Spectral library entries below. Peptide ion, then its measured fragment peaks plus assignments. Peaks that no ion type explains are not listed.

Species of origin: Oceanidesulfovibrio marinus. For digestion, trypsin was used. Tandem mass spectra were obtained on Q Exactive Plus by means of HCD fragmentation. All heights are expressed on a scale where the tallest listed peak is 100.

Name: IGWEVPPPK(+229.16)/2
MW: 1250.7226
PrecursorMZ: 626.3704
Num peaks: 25
102.055 5 imm E
143.118 3 a2
159.091 51 imm W
171.113 4 b2
195.113 4 int PP
201.123 3 int EV-CO
216.113 3 int GW-CO
229.118 6 int EV
230.170 29 whole tag
244.108 23 int GW
316.129 10 int WE
334.220 30 y4++
357.192 15 b3
373.150 23 int GWE
376.275 41 y1
415.195 3 int WEV
458.240 5 a4
472.219 11 int GWEV
473.328 57 y2
486.234 18 b4
557.307 6 a5
570.382 30 y3
585.302 5 b5
667.433 100 y4
766.502 4 y5
Reliability: 99%

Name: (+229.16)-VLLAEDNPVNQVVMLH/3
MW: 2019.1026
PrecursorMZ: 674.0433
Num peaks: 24
102.055 16 imm E
110.072 27 imm H
156.077 100 y1
230.170 37 whole tag
269.160 31 y2
311.171 14 int NPV
316.114 8 int AED
329.238 20 b1
342.177 25 int VNQ
400.200 28 y3
441.245 14 int VNQV
442.322 36 b2
499.269 25 y4
518.782 17 y9++
538.298 8 int PVNQV
555.406 61 b3
598.338 16 y5
626.443 56 b4
755.487 27 b5
840.439 29 y7
870.513 50 b6
967.533 23 b7-NH3
984.556 71 b7
1036.557 12 y9
Reliability: 99%